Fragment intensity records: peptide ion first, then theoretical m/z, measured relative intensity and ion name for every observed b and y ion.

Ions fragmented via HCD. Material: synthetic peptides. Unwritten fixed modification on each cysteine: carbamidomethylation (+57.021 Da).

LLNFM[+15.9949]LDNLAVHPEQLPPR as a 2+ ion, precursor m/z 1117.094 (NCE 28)
• 369.224 — 57.13 = y3
• 482.309 — 14.28 = y4
• 836.462 — 100.00 = y7
• 863.433 — 7.14 = b7
• 946.988 — 14.28 = y16++
• 973.521 — 78.56 = y8
• 1004.009 — 21.42 = y17++
• 1072.590 — 28.56 = y9
• 1090.560 — 7.14 = b9
• 1143.627 — 35.72 = y10
• 1256.711 — 7.14 = y11
• 1260.666 — 14.28 = b11
• 1370.754 — 21.42 = y12
• 1397.725 — 28.56 = b12
• 1485.781 — 7.14 = y13

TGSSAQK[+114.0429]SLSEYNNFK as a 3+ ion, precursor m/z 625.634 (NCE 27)
• 147.113 — 4.00 = y1
• 159.076 — 21.00 = b2
• 246.108 — 7.00 = b3
• 294.181 — 4.00 = y2
• 333.140 — 1.00 = b4
• 343.169 — 1.00 = y5++
• 387.691 — 1.00 = b7++
• 404.178 — 4.00 = b5
• 408.224 — 5.00 = y3
• 431.207 — 3.00 = b8++
• 451.206 — 4.00 = y7++
• 487.749 — 2.00 = b9++
• 507.748 — 2.00 = y8++
• 522.267 — 11.00 = y4
• 531.265 — 3.00 = b10++
• 532.236 — 8.00 = b6
• 672.333 — 12.00 = y10++
• 685.330 — 36.01 = y5
• 736.362 — 8.00 = y11++
• 771.881 — 9.00 = y12++
• 774.374 — 5.00 = b7
• 814.373 — 26.00 = y6
• 815.397 — 18.01 = y13++
• 858.913 — 20.00 = y14++
• 861.406 — 11.00 = b8
• 887.424 — 14.00 = y15++
• 901.405 — 100.00 = y7
• 974.490 — 5.00 = b9
• 1014.489 — 17.00 = y8
• 1101.521 — 18.99 = y9
• 1343.659 — 4.00 = y10

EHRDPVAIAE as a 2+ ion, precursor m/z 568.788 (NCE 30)
• 148.060 — 40.99 = y1
• 219.098 — 68.99 = y2
• 267.109 — 5.00 = b2
• 332.182 — 7.00 = y3
• 367.683 — 17.00 = b6++
• 403.201 — 100.00 = b7++
• 423.210 — 5.00 = b3
• 459.743 — 97.02 = b8++
• 495.262 — 42.99 = b9++
• 504.267 — 3.00 = y9++
• 538.237 — 6.00 = b4
• 734.358 — 16.00 = b6
• 805.395 — 89.01 = b7
• 870.468 — 5.00 = y8
• 918.479 — 50.00 = b8
• 989.516 — 10.00 = b9

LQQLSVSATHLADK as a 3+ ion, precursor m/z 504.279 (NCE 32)
• 147.113 — 18.99 = y1
• 242.150 — 100.00 = b2
• 262.140 — 18.01 = y2
• 292.164 — 6.00 = y5++
• 333.177 — 26.00 = y3
• 342.687 — 8.00 = y6++
• 370.208 — 23.00 = b3
• 378.206 — 7.00 = y7++
• 421.722 — 43.99 = y8++
• 446.261 — 25.00 = y4
• 471.256 — 25.00 = y9++
• 483.293 — 4.00 = b4
• 514.772 — 38.99 = y10++
• 570.325 — 2.00 = b5
• 571.314 — 24.00 = y11++
• 583.320 — 25.00 = y5
• 635.344 — 9.00 = y12++
• 682.862 — 4.00 = b13++
• 684.367 — 28.00 = y6
• 699.373 — 1.00 = y13++
• 755.405 — 28.00 = y7
• 842.437 — 89.99 = y8
• 941.505 — 20.00 = y9
• 1028.537 — 46.00 = y10
• 1141.621 — 7.00 = y11

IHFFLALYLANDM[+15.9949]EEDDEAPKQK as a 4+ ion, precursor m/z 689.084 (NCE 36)
• 147.113 — 24.58 = y1
• 251.150 — 26.22 = b2
• 275.171 — 19.68 = y2
• 398.219 — 27.88 = b3
• 403.266 — 13.11 = y3
• 500.319 — 100.00 = y4
• 545.287 — 31.15 = b4
• 571.356 — 27.88 = y5
• 594.773 — 3.28 = y10++
• 658.371 — 27.88 = b5
• 668.290 — 8.20 = y11++
• 700.399 — 13.11 = y6
• 725.804 — 8.20 = y12++
• 729.408 — 100.00 = b6
• 782.825 — 8.20 = y13++
• 818.344 — 14.76 = y14++
• 842.492 — 65.58 = b7
• 930.453 — 18.03 = y8
• 1005.556 — 31.15 = b8
• 1059.495 — 18.03 = y9
• 1188.538 — 13.11 = y10
• 1335.573 — 4.92 = y11

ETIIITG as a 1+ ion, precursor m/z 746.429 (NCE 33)
• 177.087 — 8.14 = y2
• 231.098 — 23.25 = b2
• 290.171 — 2.33 = y3
• 344.182 — 100.00 = b3
• 457.266 — 41.87 = b4
• 570.350 — 3.49 = b5
• 671.397 — 2.33 = b6

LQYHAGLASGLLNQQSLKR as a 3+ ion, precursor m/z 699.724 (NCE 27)
• 242.150 — 66.65 = b2
• 405.213 — 8.33 = b3
• 437.249 — 16.66 = y7++
• 493.791 — 16.66 = y8++
• 499.756 — 16.66 = b10++
• 503.330 — 16.66 = y4
• 556.298 — 16.66 = b11++
• 613.309 — 25.00 = b5
• 622.359 — 8.33 = y11++
• 631.389 — 25.00 = y5
• 657.878 — 16.66 = y12++
• 714.420 — 8.33 = y13++
• 733.891 — 8.33 = b14++
• 742.931 — 58.35 = y14++
• 759.447 — 16.66 = y6
• 778.449 — 66.65 = y15++
• 783.415 — 8.33 = b7
• 846.979 — 75.00 = y16++
• 873.490 — 50.00 = y7
• 928.510 — 100.00 = y17++
• 986.574 — 25.00 = y8
• 998.505 — 25.00 = b10
• 1111.589 — 33.33 = b11
• 1224.674 — 8.33 = b12

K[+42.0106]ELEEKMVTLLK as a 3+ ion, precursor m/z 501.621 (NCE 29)
• 147.113 — 41.99 = y1
• 260.197 — 24.00 = y2
• 300.155 — 50.98 = b2
• 352.722 — 9.00 = y6++
• 373.281 — 8.00 = y3
• 400.213 — 5.00 = b6++
• 413.239 — 23.00 = b3
• 416.770 — 10.00 = y7++
• 465.734 — 12.00 = b7++
• 474.329 — 39.99 = y4
• 481.291 — 26.00 = y8++
• 515.268 — 5.00 = b8++
• 542.282 — 26.00 = b4
• 545.812 — 12.00 = y9++
• 565.792 — 10.00 = b9++
• 573.397 — 52.00 = y5
• 602.354 — 100.00 = y10++
• 622.334 — 6.00 = b10++
• 666.876 — 62.01 = y11++
• 671.325 — 21.00 = b5
• 704.438 — 66.99 = y6
• 799.420 — 10.00 = b6
• 832.532 — 9.00 = y7
• 930.460 — 6.00 = b7
• 961.575 — 7.00 = y8
• 1029.529 — 2.00 = b8
• 1090.618 — 3.00 = y9
• 1130.576 — 7.00 = b9
• 1243.660 — 2.00 = b10

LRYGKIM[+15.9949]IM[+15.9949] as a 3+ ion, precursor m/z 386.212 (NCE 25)
• 166.053 — 100.00 = y1
• 270.192 — 11.43 = b2
• 279.137 — 14.28 = y2
• 309.690 — 8.57 = b5++
• 366.232 — 11.43 = b6++
• 426.173 — 2.86 = y3
• 439.749 — 74.27 = b7++
• 490.277 — 25.71 = b4
• 496.292 — 79.98 = b8++
• 618.372 — 20.00 = b5
• 731.456 — 5.71 = b6

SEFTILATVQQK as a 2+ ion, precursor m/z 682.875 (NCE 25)
• 147.113 — 4.00 = y1
• 217.082 — 26.00 = b2
• 275.171 — 6.00 = y2
• 364.150 — 14.00 = b3
• 403.230 — 11.00 = y3
• 450.779 — 1.00 = y8++
• 465.198 — 20.00 = b4
• 502.298 — 12.00 = y4
• 574.837 — 6.00 = y10++
• 578.282 — 12.00 = b5
• 603.346 — 32.01 = y5
• 674.383 — 75.00 = y6
• 691.366 — 7.00 = b6
• 762.403 — 4.00 = b7
• 787.467 — 100.00 = y7
• 863.451 — 2.00 = b8
• 900.551 — 31.01 = y8
• 1001.599 — 28.00 = y9
• 1148.667 — 16.00 = y10